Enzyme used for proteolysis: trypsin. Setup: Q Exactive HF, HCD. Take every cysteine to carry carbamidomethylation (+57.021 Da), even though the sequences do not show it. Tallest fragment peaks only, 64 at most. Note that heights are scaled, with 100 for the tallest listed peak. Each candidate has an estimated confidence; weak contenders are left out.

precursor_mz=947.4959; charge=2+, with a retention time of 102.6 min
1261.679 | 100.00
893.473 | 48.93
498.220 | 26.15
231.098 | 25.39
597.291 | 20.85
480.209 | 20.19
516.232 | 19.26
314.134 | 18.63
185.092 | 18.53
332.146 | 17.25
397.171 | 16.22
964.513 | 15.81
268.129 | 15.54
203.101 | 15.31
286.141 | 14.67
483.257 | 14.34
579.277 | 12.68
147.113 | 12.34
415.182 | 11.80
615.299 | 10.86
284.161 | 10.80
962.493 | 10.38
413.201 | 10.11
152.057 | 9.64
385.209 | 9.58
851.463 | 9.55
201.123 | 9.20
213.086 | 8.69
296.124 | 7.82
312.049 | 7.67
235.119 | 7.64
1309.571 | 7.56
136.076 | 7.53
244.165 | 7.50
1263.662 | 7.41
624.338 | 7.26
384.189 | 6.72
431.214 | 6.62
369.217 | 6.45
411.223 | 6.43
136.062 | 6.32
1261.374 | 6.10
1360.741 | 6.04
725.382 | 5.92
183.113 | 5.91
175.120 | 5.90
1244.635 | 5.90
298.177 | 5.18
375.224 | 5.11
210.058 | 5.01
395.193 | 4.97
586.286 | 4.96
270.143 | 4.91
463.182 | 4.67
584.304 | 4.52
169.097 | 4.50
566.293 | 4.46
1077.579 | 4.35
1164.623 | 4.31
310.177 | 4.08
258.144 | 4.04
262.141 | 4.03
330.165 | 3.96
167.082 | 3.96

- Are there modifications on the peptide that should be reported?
  None.

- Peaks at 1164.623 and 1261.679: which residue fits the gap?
  They sit 97.056 apart, and that matches proline (P) (residue mass 97.053).

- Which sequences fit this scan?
  1. TETTTVPSLAPATNVTYK (prob. 0.99)

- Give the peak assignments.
  imm. Y at 136.076, y1 at 147.113, internal PS-H2O at 167.082, internal AP at 169.097, internal TV-H2O at 183.113, internal PS at 185.092, internal TV at 201.123, a2 at 203.101, b2-H2O at 213.086, b2 at 231.098, internal PAT at 270.143, internal VPS at 284.161, internal TVP at 298.177, y2 at 310.177, b3-H2O at 314.134, b3 at 332.146, internal PATN at 384.189, internal TVPS at 385.209, y3 at 411.223, b4-H2O at 415.182, internal PATNV at 483.257, b5-H2O at 516.232, internal PATNVT at 584.304, b6-H2O at 615.299, y5 at 624.338, y6 at 725.382, y8 at 893.473, y9 at 964.513, y10 at 1077.579, y11 at 1164.623, y12-NH3 at 1244.635, y12 at 1261.679, y13 at 1360.741

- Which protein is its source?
  Zasp-like motif domain-containing protein (pqn-22, H2KZA3, Caenorhabditis elegans), residues 1044 to 1061.

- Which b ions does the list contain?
  b2 and b3.

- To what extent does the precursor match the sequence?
  The m/z should be 947.4938 in theory, so the error is +2.2 ppm.